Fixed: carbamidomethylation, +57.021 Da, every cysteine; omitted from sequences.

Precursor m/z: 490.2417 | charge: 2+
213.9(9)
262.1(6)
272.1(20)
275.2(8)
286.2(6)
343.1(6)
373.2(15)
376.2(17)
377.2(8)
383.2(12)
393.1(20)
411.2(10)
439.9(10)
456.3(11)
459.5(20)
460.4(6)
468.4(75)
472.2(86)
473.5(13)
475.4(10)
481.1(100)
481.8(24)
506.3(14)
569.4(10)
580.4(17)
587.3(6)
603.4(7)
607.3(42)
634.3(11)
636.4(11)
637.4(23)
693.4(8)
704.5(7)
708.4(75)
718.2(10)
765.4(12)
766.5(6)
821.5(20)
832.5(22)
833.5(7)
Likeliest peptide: (carb)-DITTLMDK
Assignment confidence: 85%
Alternatives: anything else, probability 15%
Mods: carbamylation on the N-terminus | Chemical formula: C40H70N10O16S | Calculated monoisotopic mass: 978.4692 Da | Matched intensity: 46% | Source protein: Adenine phosphoribosyltransferase (apt, O34443) | Location: 22-29 | Organism: Bacillus subtilis
What each peak is:
213.9(9) <unassigned>
262.1(6) <y2>
272.1(20) <b2>
275.2(8) <unassigned>
286.2(6) <unassigned>
343.1(6) <unassigned>
373.2(15) <b3>
376.2(17) <y3-NH3>
377.2(8) <unassigned>
383.2(12) <unassigned>
393.1(20) <y3>
411.2(10) <y7(2+)>
439.9(10) <unassigned>
456.3(11) <b4-H2O>
459.5(20) <unassigned>
460.4(6) <unassigned>
468.4(75) <unassigned>
472.2(86) <unassigned>
473.5(13) <unassigned>
475.4(10) <unassigned>
481.1(100) <parent-H2O(2+)>
481.8(24) <unassigned>
506.3(14) <y4>
569.4(10) <b5-H2O>
580.4(17) <unassigned>
587.3(6) <b5>
603.4(7) <unassigned>
607.3(42) <y5>
634.3(11) <unassigned>
636.4(11) <unassigned>
637.4(23) <unassigned>
693.4(8) <unassigned>
704.5(7) <unassigned>
708.4(75) <y6>
718.2(10) <unassigned>
765.4(12) <unassigned>
766.5(6) <unassigned>
821.5(20) <y7>
832.5(22) <unassigned>
833.5(7) <unassigned>

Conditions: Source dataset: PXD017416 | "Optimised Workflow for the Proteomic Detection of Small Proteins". The sample under study is from Bacillus subtilis subsp. subtilis str. 168. The sample: strain: 168 trp+; material: cells; extract: Lys-C digest; method: LTQ Orbitrap Elite, CID. Fragmentation was carried out by CID. The fragment scans are low resolution (about ±0.5 m/z).